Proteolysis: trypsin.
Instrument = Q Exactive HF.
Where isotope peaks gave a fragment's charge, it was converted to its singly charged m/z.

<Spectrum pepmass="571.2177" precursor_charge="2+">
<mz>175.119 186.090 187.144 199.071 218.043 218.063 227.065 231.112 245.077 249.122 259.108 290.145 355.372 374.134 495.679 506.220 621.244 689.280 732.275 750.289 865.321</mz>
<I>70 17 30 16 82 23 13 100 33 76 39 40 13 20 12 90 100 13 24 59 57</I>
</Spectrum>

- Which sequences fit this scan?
  EFDEDSEDR, firm

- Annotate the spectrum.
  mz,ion
175.12,y1
227.07,DE-H2O internal
245.08,DE internal
249.12,a2
259.11,b2-H2O
290.15,y2
374.13,b3-H2O
506.22,y4
621.24,y5
732.28,y6-H2O
750.29,y6
865.32,y7

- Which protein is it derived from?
  Septin-9 (SEPTIN9, Q9UHD8), residues 477 to 485.

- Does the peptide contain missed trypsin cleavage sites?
  No missed sites.

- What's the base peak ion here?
  m/z: 621.244 | Ion: y5 | Description: the last 5 residues (DSEDR), charge 1+